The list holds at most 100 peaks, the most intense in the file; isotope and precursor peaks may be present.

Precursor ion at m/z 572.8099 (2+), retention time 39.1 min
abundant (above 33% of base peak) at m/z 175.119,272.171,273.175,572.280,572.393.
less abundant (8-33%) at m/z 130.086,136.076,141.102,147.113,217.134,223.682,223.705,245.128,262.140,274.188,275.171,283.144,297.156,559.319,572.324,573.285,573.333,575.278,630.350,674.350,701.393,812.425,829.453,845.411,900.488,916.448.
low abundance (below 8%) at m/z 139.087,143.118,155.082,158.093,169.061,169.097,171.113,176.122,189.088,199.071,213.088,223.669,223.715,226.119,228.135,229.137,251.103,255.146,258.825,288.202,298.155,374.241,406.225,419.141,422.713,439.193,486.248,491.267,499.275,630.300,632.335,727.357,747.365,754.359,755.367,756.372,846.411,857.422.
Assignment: FPAQAAGGAVGAK
Probability correct: 99%
Modified residues: none; Molecular formula: C51H81N15O15; Calculated mass: 1143.6037 Da; Precursor error: +1.4 ppm; Matched intensity: 22%; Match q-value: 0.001; Organism: Cajanus cajan; Precursor neutral mass: 1143.605 Da
Labelled peaks:
- y(9), 701.393
- y(8), 630.350
- y(11), 900.488
- internal-PAQ, 297.156
- a(2), 217.134
- y(10)-NH3, 812.425
- y(1), 147.113
- y(10), 829.453
- y(7), 559.319
- y(1)-NH3, 130.086
- b(2), 245.128
- y(3), 275.171
- y(12)^2, 499.275
- y(4), 374.241
- internal-GAV, 228.135
- b(3)-H2O, 298.155

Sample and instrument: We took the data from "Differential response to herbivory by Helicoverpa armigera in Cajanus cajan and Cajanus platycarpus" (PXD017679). The sample was prepared from Cajanus cajan. The sample: material: leaf. Digest: trypsin. Tandem mass spectra were obtained on Q Exactive HF.